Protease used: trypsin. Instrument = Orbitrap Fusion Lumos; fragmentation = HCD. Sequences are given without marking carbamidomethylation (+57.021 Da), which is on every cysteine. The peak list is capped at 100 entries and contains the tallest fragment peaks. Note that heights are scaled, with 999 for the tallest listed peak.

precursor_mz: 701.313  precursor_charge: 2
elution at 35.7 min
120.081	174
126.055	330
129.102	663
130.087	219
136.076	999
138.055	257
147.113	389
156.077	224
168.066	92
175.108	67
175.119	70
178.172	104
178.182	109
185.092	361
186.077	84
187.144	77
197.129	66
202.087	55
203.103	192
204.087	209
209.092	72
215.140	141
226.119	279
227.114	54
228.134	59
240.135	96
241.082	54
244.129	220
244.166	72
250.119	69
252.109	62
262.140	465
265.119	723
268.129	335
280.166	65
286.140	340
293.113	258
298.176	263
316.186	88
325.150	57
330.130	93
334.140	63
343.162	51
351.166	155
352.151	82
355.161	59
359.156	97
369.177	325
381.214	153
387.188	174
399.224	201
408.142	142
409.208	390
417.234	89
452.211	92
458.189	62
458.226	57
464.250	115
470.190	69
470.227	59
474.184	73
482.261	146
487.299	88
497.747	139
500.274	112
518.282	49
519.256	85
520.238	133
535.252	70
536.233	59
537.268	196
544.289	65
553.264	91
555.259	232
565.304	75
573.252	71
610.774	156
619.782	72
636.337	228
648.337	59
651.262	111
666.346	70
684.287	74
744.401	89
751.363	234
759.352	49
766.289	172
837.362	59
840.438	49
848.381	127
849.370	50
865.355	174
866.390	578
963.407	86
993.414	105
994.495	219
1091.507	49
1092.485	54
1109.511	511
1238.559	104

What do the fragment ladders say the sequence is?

In neutral form, the 2+ precursor at m/z 701.313 has a mass of 1400.611 Da.

Starting from water plus a proton (19.018), the y series reads from the C-terminus:
y1 147.113: +128.095 = K
y2 262.140: +115.027 = D
y3 409.208: +147.068 = F
y4 537.268: +128.060 = Q
y5 636.337: +99.069 = V
y6 751.363: +115.026 = D
y7 866.390: +115.027 = D
y9 1109.511: +243.121 = a gap (could be D + K, or R + S, in either order)
y10 1238.559: +129.048 = E
Mass difference, last y ion to MH+: 163.06 = Y

b ladder (N-terminus first), start = proton (1.007):
b2 293.113: +292.106 = a gap (could be E + Y, in either order)
b3 408.142: +115.029 = D
b4 536.233: +128.091 = K
b5 651.262: +115.029 = D
b6 766.289: +115.027 = D
b7 865.355: +99.066 = V
b8 993.414: +128.059 = Q
(MH+ - H2O) less the final b ion: 390.19 = a gap, left open

The spectrum matches YEDKDDVQFDK, whose calculated mass is 1400.610 Da.

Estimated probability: 0.99
Assigned peaks:
147.113  y1
262.140  y2
409.208  y3
537.268  y4
636.337  y5
751.363  y6
866.390  y7
497.747  y8²⁺
1109.511  y9
555.259  y9²⁺
1238.559  y10
619.782  y10²⁺
293.113  b2
408.142  b3
536.233  b4
651.262  b5
766.289  b6
865.355  b7
993.414  b8
129.102  y1-H2O
130.087  y1-NH3
244.129  y2-H2O
519.256  y4-H2O
520.238  y4-NH3
848.381  y7-H2O
849.370  y7-NH3
1091.507  y9-H2O
1092.485  y9-NH3
610.774  y10-H2O²⁺
265.119  a2
837.362  a7
228.134  int VQ
330.130  int DDV
343.162  int DVQ
359.156  int DKD
458.189  int DDVQ
458.226  int KDDV
474.184  int DKDD
120.081  immonium F
136.076  immonium Y